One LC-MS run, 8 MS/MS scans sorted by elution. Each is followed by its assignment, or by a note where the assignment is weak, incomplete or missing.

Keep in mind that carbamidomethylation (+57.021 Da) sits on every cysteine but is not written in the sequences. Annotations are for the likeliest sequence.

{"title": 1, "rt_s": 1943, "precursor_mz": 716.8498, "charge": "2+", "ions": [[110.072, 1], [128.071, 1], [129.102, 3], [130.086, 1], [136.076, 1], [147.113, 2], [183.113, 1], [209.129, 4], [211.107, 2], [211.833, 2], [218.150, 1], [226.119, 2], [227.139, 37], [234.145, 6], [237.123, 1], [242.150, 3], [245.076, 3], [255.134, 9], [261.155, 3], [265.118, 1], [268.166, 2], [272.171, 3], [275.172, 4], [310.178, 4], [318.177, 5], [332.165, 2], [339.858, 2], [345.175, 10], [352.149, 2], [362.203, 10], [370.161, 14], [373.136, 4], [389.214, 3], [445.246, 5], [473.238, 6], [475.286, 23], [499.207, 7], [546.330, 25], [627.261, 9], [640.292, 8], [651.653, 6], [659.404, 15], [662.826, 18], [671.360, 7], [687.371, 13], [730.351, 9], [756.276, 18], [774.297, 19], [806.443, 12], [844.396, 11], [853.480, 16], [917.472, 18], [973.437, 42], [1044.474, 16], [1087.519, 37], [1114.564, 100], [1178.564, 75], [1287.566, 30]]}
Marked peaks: 147.113 -> y1, 234.145 -> y2, 362.203 -> y3, 475.286 -> y4, 546.330 -> y5, 659.404 -> y6, 806.443 -> y7, 1178.564 -> y10, 255.134 -> b2, 370.161 -> b3, 499.207 -> b4, 627.261 -> b5, 774.297 -> b6, 129.102 -> y1-H2O, 130.086 -> y1-NH3, 345.175 -> y3-NH3, 917.472 -> y8-NH3, 237.123 -> b2-H2O, 352.149 -> b3-H2O, 128.071 -> a1, 227.139 -> a2, 242.150 -> IQ internal, 245.076 -> DE internal, 332.165 -> M[Oxidation]LA internal, 373.136 -> DEQ internal, 445.246 -> M[Oxidation]LAI internal
Peptide matches:
- [Delta:H(2)C(2)]-EVDEQM[Oxidation]LAIQSK (90%)
Mods: an acetaldehyde adduct on the N-terminus and oxidation on M6
From protein: Tubulin beta-3 chain (TUBB3, Q2T9S0)
Location: 325-336

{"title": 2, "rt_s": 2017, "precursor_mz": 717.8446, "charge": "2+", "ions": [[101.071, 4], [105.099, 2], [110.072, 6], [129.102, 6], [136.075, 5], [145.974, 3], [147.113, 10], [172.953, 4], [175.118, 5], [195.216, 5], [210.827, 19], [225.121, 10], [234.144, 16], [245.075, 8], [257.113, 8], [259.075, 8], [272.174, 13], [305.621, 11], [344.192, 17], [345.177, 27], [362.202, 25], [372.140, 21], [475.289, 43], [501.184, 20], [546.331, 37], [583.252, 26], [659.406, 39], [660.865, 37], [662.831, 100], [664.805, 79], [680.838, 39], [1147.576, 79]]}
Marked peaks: 147.113 -> y1, 234.144 -> y2, 362.202 -> y3, 475.289 -> y4, 546.331 -> y5, 659.406 -> y6, 257.113 -> b2, 372.140 -> b3, 501.184 -> b4, 129.102 -> y1-H2O, 344.192 -> y3-H2O, 345.177 -> y3-NH3, 101.071 -> imm. Q
Peptide matches:
- [Formyl]-EVDEQM[Oxidation]LAIQSK (90%)
Mods: formylation on the N-terminus and oxidation on M6
Formula: C59H99N15O24S
From protein: Tubulin beta-3 chain (TUBB3, Q2T9S0)
Location: 325-336

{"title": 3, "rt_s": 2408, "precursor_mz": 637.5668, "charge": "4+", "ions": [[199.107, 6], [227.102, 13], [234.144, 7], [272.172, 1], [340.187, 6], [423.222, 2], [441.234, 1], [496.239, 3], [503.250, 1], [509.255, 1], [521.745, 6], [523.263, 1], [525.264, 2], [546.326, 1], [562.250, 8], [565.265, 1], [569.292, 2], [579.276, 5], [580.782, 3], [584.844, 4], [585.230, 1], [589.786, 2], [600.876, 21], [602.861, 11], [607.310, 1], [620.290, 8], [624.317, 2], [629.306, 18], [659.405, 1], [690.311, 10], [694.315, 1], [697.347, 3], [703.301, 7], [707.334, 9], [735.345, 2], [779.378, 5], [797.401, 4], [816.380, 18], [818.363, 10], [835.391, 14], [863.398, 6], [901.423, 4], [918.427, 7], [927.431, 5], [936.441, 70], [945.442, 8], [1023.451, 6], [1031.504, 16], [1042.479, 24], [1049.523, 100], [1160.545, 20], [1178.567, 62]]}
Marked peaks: nothing assigned
Peptide matches: no reliable match

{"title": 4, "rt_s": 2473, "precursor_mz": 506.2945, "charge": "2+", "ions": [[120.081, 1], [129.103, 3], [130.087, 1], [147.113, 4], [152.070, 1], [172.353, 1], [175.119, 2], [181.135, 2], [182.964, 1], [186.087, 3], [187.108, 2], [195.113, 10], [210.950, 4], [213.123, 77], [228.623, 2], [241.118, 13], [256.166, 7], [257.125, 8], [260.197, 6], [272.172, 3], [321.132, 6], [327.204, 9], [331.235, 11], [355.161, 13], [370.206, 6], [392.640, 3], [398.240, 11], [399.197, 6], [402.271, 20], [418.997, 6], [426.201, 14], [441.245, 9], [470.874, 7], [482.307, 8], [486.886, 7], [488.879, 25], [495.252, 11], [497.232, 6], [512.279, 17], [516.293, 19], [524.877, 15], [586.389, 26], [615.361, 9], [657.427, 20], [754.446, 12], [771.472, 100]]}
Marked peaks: 147.113 -> y1, 260.197 -> y2, 331.235 -> y3, 402.271 -> y4, 586.389 -> y6, 657.427 -> y7, 771.472 -> y8, 241.118 -> b2, 355.161 -> b3, 426.201 -> b4, 497.232 -> b5, 129.103 -> y1-H2O, 130.087 -> y1-NH3, 754.446 -> y8-NH3, 213.123 -> a2, 186.087 -> NA internal, 256.166 -> AAI internal, 257.125 -> NAA internal, 327.204 -> AAIA internal, 370.206 -> NAAI internal
Peptide matches:
- [Delta:H(2)C(2)]-DVNAAIAAIK (85%)
- anything else (15%)
Mods: an acetaldehyde adduct on the N-terminus
From protein: Tubulin alpha-4A chain (TUBA4A, P81948)
Location: 327-336

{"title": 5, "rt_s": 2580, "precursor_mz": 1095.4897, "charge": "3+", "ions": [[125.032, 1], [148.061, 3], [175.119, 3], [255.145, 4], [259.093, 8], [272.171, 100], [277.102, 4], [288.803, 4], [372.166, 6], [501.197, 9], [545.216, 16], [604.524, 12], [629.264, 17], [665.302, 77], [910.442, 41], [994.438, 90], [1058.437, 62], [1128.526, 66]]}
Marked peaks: 175.119 -> y1, 272.171 -> y2, 372.166 -> b3, 629.264 -> b5, 1128.526 -> b10, 255.145 -> y2-NH3, 910.442 -> b8-H2O
Peptide matches:
- AYHEQLSVAEITSSCFEPN[Deamidated]SQMVKCDPR (45%)
- AYHEQLSVAEITSSCFEPNSQ[Deamidated]MVKCDPR (10%)
- anything else (45%)

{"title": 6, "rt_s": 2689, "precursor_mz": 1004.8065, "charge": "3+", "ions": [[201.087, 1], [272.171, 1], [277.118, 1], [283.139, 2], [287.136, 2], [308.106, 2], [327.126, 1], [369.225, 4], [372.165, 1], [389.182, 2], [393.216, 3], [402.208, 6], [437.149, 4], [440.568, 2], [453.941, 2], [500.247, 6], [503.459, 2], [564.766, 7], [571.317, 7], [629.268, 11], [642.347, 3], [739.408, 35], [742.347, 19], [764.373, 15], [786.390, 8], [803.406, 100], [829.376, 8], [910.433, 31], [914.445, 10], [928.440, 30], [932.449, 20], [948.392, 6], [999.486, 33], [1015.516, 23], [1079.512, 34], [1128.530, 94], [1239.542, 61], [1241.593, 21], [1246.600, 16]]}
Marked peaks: 803.406 -> y7, 402.208 -> y7²⁺, 932.449 -> y8, 1079.512 -> y9, 1239.542 -> y10, 999.486 -> b8, 500.247 -> b8²⁺, 914.445 -> y8-H2O, 201.087 -> AE internal, 277.118 -> FE internal, 308.106 -> CF internal, 372.165 -> AYH internal, 437.149 -> CFE internal
Peptide matches:
- EKAYHEQLSVAEITSSCFEPNSQMVK (60%)
- anything else (40%)

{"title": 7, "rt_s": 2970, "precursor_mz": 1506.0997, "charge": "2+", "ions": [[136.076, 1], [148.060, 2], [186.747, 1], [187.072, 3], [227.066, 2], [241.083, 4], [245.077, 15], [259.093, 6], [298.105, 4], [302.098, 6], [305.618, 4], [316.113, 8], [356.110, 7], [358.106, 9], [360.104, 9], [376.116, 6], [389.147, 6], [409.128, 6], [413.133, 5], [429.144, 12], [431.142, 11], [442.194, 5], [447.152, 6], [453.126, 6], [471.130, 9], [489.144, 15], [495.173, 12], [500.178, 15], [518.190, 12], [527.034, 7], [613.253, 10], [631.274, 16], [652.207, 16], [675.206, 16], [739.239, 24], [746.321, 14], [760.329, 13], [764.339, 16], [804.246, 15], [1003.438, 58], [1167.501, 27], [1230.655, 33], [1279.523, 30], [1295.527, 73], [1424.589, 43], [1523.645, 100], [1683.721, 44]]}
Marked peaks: 148.060 -> y1, 245.077 -> b2, 376.116 -> b3, 447.152 -> b4, 518.190 -> b5, 631.274 -> b6, 1003.438 -> b9, 1295.527 -> b11, 1424.589 -> b12, 1523.645 -> b13, 259.093 -> y2-H2O, 316.113 -> y3-H2O, 804.246 -> y7-H2O, 227.066 -> b2-H2O, 358.106 -> b3-H2O, 429.144 -> b4-H2O, 500.178 -> b5-H2O, 187.072 -> EG internal, 302.098 -> DEG internal, 360.104 -> DED internal, 389.147 -> DMAA internal, 431.142 -> EDEG internal, 489.144 -> EDED internal, 495.173 -> DSYE internal, 136.076 -> imm. Y
Peptide matches:
- EDMAALEKDYEEVGIDSYEDEDEGEE with an M+2 precursor (90%)
Mods: none
Formula: C124H181N27O58S
From protein: Tubulin alpha-4A chain (TUBA4A, P81948)
Location: 423-448

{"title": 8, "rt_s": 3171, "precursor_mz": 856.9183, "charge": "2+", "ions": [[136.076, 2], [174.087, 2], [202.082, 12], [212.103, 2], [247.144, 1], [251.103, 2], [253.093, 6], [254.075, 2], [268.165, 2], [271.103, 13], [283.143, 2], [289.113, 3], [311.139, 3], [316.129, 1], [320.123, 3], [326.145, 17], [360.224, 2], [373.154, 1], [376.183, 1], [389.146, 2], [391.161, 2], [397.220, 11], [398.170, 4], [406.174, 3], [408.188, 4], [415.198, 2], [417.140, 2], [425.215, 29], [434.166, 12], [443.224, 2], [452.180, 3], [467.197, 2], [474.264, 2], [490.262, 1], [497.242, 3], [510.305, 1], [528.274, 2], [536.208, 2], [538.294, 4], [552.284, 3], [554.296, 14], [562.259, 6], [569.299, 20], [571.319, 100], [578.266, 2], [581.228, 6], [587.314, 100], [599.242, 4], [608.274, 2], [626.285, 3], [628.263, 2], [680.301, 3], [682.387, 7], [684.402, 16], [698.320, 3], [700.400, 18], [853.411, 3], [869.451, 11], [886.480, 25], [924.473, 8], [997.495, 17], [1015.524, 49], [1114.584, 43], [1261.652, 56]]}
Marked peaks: 360.224 -> y3, 474.264 -> y4, 571.319 -> y5, 684.402 -> y6, 886.480 -> y7, 1015.524 -> y8, 1114.584 -> y9, 1261.652 -> y10, 202.082 -> b2, 289.113 -> b3, 452.180 -> b4, 599.242 -> b5, 698.320 -> b6, 554.296 -> y5-NH3, 869.451 -> y7-NH3, 997.495 -> y8-H2O, 271.103 -> b3-H2O, 434.166 -> b4-H2O, 581.228 -> b5-H2O, 680.301 -> b6-H2O, 174.087 -> a2, 212.103 -> PN internal, 247.144 -> FV internal, 251.103 -> SY internal, 283.143 -> YF-CO internal, 311.139 -> YF internal, 326.145 -> PNN internal, 376.183 -> FVE internal, 398.170 -> SYF internal, 425.215 -> PNNV internal, 497.242 -> SYFV internal, 136.076 -> imm. Y
Peptide matches:
- NSSYFVEW[Oxidation]IPNNVK (60%)
- NSSYFVEWIP[Oxidation]NNVK (15%)
- anything else (25%)
Too few site-determining ions to place the modification firmly.

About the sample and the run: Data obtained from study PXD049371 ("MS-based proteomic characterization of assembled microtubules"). The sample was prepared from Bos taurus. Recorded for this sample: material: assembled microtubules from brain tubulin; treatment: assembly with GDP-tubulin. Protease: trypsin. Tandem mass spectra were obtained on Q Exactive HF.